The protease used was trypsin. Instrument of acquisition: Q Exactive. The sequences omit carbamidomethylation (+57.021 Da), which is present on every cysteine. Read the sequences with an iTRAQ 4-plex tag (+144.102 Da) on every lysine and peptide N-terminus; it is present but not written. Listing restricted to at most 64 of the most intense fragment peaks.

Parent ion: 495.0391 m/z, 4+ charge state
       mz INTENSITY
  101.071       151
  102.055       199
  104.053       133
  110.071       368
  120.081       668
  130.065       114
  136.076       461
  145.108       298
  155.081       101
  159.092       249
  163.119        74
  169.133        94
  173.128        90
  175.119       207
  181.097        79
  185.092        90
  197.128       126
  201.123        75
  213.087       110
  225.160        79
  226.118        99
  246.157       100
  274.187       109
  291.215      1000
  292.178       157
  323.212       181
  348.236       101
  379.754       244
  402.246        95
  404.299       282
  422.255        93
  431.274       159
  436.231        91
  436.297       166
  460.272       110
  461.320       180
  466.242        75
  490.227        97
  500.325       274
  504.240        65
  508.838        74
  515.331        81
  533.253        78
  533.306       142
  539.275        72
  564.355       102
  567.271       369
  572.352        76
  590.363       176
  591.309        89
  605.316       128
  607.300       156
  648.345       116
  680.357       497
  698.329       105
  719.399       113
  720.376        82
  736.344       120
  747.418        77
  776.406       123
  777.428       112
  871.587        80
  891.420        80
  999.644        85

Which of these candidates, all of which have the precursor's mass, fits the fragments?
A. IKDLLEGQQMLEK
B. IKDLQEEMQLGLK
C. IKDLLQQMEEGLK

C - IKDLLQQMEEGLK. b and y ions matched in the spectrum: 5 for A, 5 for B and 12 for C.

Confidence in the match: 99%
Fragment annotation: 101.071 Imm-Q, 102.055 Imm-E, 104.053 Imm-M, 145.108 cleaved tag, 274.187 y1-NH3, 291.215 y1, 323.212 b3++, 379.754 b4++, 404.299 y2, 436.297 b5++, 461.320 y3, 500.325 b6++, 564.355 b7++, 572.352 y4-H2O, 590.363 y4, 719.399 y5, 871.587 b5, 999.644 b6